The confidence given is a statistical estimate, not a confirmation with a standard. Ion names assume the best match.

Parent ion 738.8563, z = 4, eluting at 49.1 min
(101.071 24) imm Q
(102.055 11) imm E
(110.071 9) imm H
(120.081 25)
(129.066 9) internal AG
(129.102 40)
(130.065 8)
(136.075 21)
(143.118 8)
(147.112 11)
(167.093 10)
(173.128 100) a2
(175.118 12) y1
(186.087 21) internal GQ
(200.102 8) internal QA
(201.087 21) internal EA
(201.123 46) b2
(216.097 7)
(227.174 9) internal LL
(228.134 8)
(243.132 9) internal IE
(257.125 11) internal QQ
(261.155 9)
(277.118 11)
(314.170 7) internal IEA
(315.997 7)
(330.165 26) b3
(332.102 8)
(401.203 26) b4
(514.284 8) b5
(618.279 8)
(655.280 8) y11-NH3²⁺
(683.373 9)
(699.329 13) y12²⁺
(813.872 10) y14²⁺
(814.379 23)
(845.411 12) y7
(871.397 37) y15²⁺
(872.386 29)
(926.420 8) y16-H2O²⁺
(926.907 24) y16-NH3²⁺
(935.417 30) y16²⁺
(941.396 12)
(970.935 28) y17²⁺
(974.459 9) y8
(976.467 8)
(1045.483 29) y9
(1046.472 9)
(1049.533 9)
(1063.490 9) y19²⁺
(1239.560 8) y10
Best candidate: SIEALLEAGQAQDTQASH[Carbamidomethyl]AEANQQQTR
P(correct): 75%
Other possibilities: something unlisted - 25%

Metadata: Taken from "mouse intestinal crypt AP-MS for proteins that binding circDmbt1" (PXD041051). The sample was obtained from Mus musculus. Experimental condition: material: intestinal crypt protein extract; treatment: circDmbt1 RNA probe pull-down; extract: biotin RNA probe pull-down eluate. The proteins had been digested by trypsin. Fragmentation: HCD; instrument: Q Exactive.